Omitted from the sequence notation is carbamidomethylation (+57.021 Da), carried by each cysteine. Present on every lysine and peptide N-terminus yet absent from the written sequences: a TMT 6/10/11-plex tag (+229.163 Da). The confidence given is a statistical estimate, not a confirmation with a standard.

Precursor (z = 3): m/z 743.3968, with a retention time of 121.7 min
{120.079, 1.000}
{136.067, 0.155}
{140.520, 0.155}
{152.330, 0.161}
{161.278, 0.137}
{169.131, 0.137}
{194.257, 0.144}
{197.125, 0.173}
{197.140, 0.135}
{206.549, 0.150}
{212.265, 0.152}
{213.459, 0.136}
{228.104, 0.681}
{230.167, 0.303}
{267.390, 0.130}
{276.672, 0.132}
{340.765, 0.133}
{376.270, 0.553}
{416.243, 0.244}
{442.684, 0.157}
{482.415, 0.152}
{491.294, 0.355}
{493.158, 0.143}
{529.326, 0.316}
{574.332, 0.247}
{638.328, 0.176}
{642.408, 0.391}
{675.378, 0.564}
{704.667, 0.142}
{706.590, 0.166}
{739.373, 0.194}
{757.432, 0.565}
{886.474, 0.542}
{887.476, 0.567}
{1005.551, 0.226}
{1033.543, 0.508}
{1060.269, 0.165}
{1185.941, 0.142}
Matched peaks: F immonium (120.079) | b5 isotope (887.476) | b4 (757.432) | y4-CH4SO (675.378) | y1 (376.270) | b5 (886.474) | b6 (1033.543) | b3 (642.408) | y2 (491.294) | b2 (529.326) | intact tag (230.167) | y3-CH4SO (574.332) | b1 (416.243) | a6 (1005.551) | y4 (739.373) | y3 (638.328) | int PV (197.125) | int PV-CO (169.131)
Top candidate: WLLN(deam)EFPVFITM(ox)DK
Confidence in the match: confident
Other possibilities: none found
Mods: deamidation on N4 and oxidation on M12
Monoisotopic mass: 2227.2005 Da
Matched intensity: 67%
Bonds covered: 10 of 13
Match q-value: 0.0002
Protein: Contactin-1 (Cntn1, P12960)
Location: 172-185
Observed mass: 2227.169 Da

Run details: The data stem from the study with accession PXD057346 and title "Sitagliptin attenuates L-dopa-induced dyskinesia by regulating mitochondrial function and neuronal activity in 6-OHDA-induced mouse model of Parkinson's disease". Source organism: Mus musculus. The digestion used trypsin. Instrument = Orbitrap Exploris 240; fragmentation = HCD.